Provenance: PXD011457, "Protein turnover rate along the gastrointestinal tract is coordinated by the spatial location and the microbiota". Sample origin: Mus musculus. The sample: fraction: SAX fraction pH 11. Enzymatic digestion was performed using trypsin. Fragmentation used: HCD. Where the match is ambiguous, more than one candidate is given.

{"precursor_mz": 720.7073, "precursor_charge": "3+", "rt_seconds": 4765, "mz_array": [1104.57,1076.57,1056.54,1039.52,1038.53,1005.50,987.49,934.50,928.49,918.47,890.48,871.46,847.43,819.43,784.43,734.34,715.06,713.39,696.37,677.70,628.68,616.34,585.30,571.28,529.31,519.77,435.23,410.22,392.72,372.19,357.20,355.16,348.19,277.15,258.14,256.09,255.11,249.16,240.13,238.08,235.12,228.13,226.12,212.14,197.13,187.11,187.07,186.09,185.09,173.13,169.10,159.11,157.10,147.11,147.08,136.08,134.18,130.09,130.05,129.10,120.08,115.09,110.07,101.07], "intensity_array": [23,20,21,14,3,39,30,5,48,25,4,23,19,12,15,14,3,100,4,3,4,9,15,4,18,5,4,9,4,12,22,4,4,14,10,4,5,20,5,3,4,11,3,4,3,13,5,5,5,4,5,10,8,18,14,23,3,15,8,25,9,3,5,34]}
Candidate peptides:
* ADVERYIASVQGSAPSPREK 99%
Mods: none
Calculated mass: 2159.0971 Da
Precursor mass error: +1.4 ppm
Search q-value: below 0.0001
Protein match: E3 SUMO-protein ligase RanBP2 (Ranbp2, Q9ERU9)
Location: 6-25
Observed mass: 2159.100 Da
Residues the ladder does not order: A1-D2, V3-R5, P17-E19
Peak assignments: y6 at 713.39 | y9 at 928.49 | b9 at 1005.50 | imm. Q at 101.07 | b9-H2O at 987.49 | b8 at 918.47 | y1-H2O at 129.10 | y8 at 871.46 | imm. Y at 136.08 | b10 at 1104.57 | y6++ at 357.20 | y10 at 1056.54 | int. YI-CO at 249.16 | a10 at 1076.57 | b7 at 847.43 | y1 at 147.11 | y4 at 529.31 | y1-NH3 at 130.09 | y7 at 784.43 | b6 at 734.34 | int. YI at 277.15 | y10-NH3 at 1039.52 | int. SV at 187.11 | int. SVQG at 372.19 | a7 at 819.43 | int. VQ at 228.13 | int. SV-CO at 159.11 | a3 at 258.14 | y5 at 616.34 | int. PS-CO at 157.10 | b2 at 187.07 | int. PS at 185.09 | int. AP at 169.10 | y10-H2O++ at 519.77 | int. QG at 186.09 | y6-NH3 at 696.37 | b5 at 571.28 | y6-H2O++ at 348.19 | a8 at 890.48 | y7++ at 392.72 | y10-H2O at 1038.53